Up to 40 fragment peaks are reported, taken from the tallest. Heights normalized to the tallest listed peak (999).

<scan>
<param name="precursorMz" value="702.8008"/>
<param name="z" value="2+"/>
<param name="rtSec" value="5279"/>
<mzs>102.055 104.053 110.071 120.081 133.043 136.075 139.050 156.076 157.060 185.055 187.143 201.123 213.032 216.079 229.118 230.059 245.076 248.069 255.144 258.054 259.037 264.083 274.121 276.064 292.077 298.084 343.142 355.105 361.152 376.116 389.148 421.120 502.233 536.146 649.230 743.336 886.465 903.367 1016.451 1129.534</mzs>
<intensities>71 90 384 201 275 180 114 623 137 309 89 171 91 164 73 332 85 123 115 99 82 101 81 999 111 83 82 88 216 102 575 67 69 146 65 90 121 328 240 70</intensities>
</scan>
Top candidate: C(cam)DIIC(cam)MEDLVH
How sure: 99%
Modified residues: carbamidomethylation on C1 and carbamidomethylation on C5 | Matched intensity: 71% | Bonds covered: 6 of 10 | Organism: Brugia malayi | Cleavage: one end was not made by the enzyme
Fragment ions: {"102.055": "immonium E", "104.053": "immonium M", "110.071": "immonium H", "133.043": "a1", "156.076": "y1", "201.123": "internal-DI-28", "229.118": "internal-DI", "245.076": "internal-ED", "248.069": "a2", "255.144": "y2", "258.054": "b2-18", "264.083": "internal-C(cam)M-28", "274.121": "internal-IC(cam)", "276.064": "b2", "292.077": "internal-C(cam)M", "361.152": "a3", "376.116": "internal-MED", "389.148": "b3", "421.120": "internal-C(cam)ME", "502.233": "b4", "536.146": "internal-C(cam)MED", "743.336": "y6", "903.367": "y7", "1016.451": "y8", "1129.534": "y9"}

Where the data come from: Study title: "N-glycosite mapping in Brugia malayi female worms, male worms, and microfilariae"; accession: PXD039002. The sample originates from Brugia malayi. Worm lysis in SDS/DTT, FASP trypsin digestion, optional Fbs1-GYR N-glycopeptide enrichment, PNGase F deglycosylation in 18O water; nanoLC C18 (Aurora 25 cm) 180 min gradient, Q Exactive, top-10 stepped-energy HCD, technical triplicates. Conditions of this sample: material: microfilariae; time: microfilariae; treatment: PNGase F deglycosylation in 18O water; extract: total tryptic peptides (no enrichment). Digest: trypsin. The spectra come from Q Exactive, and fragmentation was by HCD.